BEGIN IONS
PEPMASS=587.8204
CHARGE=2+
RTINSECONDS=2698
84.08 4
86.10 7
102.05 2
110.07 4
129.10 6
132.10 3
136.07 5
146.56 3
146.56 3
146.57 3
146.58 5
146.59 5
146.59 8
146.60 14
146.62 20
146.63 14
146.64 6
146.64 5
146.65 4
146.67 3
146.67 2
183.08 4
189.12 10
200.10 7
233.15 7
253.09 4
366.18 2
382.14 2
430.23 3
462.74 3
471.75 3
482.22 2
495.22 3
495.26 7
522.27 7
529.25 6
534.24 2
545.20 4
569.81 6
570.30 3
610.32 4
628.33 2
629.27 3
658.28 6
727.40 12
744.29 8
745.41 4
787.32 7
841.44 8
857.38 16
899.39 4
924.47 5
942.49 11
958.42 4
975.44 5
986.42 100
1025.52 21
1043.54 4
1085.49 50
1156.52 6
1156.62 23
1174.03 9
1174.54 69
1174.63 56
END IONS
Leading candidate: KVDSPTVNTTL
Match probability: 0.99
Modifications: none
Calculated mass: 1173.6241 Da
Share of listed intensity explained: 25%
Bonds covered: 6 of 10
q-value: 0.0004
Organism: Homo sapiens
Neutral mass: 1173.626 Da
What each peak is: 84.08 imm(K-NH3); 86.10 imm(L/I); 132.10 y1; 233.15 y2; 430.23 b4; 462.74 b9-H2O 2+; 471.75 b9 2+; 522.27 b10 2+; 610.32 b6-H2O; 628.33 b6; 727.40 b7; 745.41 y7; 841.44 b8; 924.47 b9-H2O; 942.49 b9; 1025.52 b10-H2O; 1043.54 b10; 1174.63 precursor
Likely also present: AQYEHDLEVA/2 at m/z 587.77, with 189.12 y2; 200.10 b2; 629.27 b5; 744.29 b6; 857.38 b7; 975.44 y8; 986.42 b8; 1085.49 b9

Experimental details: Sample: Homo sapiens. Experimental condition: run type: fraction series; strain: SK-N-MC expressing HLA-A*02:01; material: cells; health: Ewing sarcoma; treatment: untreated; extract: HLA class I peptides (bb7.2 immunoprecipitation); fraction: 5. Protease digestion: not performed. The spectra were recorded on Orbitrap Fusion.